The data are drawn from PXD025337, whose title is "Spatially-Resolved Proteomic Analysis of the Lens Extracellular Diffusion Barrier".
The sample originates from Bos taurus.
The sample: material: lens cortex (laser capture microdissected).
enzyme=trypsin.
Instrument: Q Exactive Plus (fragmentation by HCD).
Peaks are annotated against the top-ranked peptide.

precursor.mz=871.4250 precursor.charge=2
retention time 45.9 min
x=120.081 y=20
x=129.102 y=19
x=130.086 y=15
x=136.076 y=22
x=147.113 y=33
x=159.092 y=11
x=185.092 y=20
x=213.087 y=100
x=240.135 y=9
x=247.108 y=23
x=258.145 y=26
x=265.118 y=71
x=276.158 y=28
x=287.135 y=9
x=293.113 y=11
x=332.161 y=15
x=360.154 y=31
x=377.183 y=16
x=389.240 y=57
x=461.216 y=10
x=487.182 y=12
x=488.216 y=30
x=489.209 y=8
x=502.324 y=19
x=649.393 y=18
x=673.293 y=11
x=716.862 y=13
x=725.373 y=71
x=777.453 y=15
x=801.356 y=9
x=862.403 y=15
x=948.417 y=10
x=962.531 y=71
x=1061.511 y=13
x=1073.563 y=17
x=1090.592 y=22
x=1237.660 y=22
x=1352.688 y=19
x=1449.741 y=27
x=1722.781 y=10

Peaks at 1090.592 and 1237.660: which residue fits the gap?
The spacing comes out at 147.068. That corresponds to phenylalanine (F), residue mass 147.068.

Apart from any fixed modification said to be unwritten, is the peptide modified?
No modification to report.

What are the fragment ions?
147.11 y1 +K | 276.16 y2 +E | 389.24 y3 +L | 502.32 y4 +I | 649.39 y5 +F | 777.45 y6 +Q | 962.53 y8 +GQ | 1090.59 y9 +Q | 1237.66 y10 +F | 1352.69 y11 +D | 1449.74 y12 +P | 725.37 y12 2+ | 293.11 b2 +EY | 129.10 y1-H2O | 130.09 y1-NH3 | 258.15 y2-H2O | 1073.56 y9-NH3 | 716.86 y12-NH3 2+ | 487.18 b4-H2O | 265.12 a2 | 185.09 int. PD-CO | 213.09 int. PD | 360.15 int. PDF | 461.22 int. FQGQ | 488.22 int. PDFQ | 673.29 int. PDFQGQ | 120.08 immonium F | 136.08 immonium Y

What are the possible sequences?
EYPDFQGQQFILEK
Match confidence: confident
Also possible: -